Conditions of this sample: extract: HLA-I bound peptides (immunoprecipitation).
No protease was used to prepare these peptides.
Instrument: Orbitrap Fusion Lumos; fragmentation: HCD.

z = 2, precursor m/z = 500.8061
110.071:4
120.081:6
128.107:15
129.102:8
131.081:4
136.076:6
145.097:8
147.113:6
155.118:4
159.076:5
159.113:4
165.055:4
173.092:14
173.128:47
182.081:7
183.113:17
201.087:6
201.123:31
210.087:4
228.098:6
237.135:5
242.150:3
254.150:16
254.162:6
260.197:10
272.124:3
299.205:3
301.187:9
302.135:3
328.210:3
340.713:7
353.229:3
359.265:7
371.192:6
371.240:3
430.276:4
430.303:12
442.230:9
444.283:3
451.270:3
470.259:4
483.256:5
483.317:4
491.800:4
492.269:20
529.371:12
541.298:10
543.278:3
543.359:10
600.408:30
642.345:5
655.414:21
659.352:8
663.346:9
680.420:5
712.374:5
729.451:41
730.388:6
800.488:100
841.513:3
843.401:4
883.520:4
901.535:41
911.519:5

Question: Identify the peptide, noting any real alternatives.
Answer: VTAEAVAVLK - 99%

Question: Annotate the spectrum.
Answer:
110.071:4 none
120.081:6 none
128.107:15 none
129.102:8 y(1)-18
131.081:4 none
136.076:6 none
145.097:8 internal-TA-28
147.113:6 y(1)
155.118:4 none
159.076:5 none
159.113:4 none
165.055:4 none
173.092:14 internal-TA
173.128:47 a(2)
182.081:7 none
183.113:17 b(2)-18
201.087:6 internal-AE
201.123:31 b(2)
210.087:4 none
228.098:6 none
237.135:5 none
242.150:3 internal-AVA
254.150:16 b(3)-18
254.162:6 none
260.197:10 y(2)
272.124:3 internal-AEA
299.205:3 none
301.187:9 none
302.135:3 internal-TAE
328.210:3 none
340.713:7 none
353.229:3 none
359.265:7 y(3)
371.192:6 internal-AEAV
371.240:3 none
430.276:4 none
430.303:12 y(4)
442.230:9 none
444.283:3 none
451.270:3 y(9)^2
470.259:4 none
483.256:5 none
483.317:4 none
491.800:4 parent-18^2
492.269:20 none
529.371:12 y(5)
541.298:10 none
543.278:3 none
543.359:10 none
600.408:30 y(6)
642.345:5 b(7)
655.414:21 none
659.352:8 none
663.346:9 none
680.420:5 none
712.374:5 none
729.451:41 y(7)
730.388:6 none
800.488:100 y(8)
841.513:3 none
843.401:4 none
883.520:4 y(9)-18
901.535:41 y(9)
911.519:5 none